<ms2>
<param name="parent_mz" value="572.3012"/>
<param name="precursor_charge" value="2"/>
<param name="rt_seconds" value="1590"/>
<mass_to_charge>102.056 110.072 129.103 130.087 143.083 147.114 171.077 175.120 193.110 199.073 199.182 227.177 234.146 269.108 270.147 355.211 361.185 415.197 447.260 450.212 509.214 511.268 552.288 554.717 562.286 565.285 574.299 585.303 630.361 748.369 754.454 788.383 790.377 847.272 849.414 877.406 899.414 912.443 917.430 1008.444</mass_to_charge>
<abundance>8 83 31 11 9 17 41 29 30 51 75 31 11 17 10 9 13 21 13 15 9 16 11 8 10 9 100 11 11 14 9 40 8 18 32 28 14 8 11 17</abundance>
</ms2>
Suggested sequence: LIEPEDGKDK (prob. 99%)
Molecular formula: C49H82N12O19
Calculated mass: 1142.5819 Da
Explained intensity: 30%
Cleavages seen: 5 of 9
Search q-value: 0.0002
Protein match: Uncharacterized protein (CAALFM_C102490CA, Q5AIB5)
Protein's organism: Candida albicans
Matched peaks: 102.056 E immonium | 129.103 y(1)-18 | 130.087 y(1)-17 | 147.114 y(1) | 199.182 a(2) | 227.177 b(2) | 447.260 y(4) | 450.212 y(8)-18^2 | 562.286 y(5) | 788.383 y(7) | 899.414 y(8)-18 | 917.430 y(8)
Looks chimeric with: HMSLNSDADR, 2+, precursor 573.26. Ions: 175.120 y(1) | 269.108 b(2) | 361.185 y(3) | 790.377 y(7) | 877.406 y(8) | 1008.444 y(9)

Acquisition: Sample: Candida albicans. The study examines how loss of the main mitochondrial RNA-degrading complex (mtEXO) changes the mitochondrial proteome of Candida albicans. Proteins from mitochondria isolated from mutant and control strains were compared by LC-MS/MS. Sample details: material: isolated mitochondria; extract: FASP trypsin digest. Digestion of the proteins employed trypsin. The instrument was LTQ Orbitrap Elite, and the fragmentation method was HCD.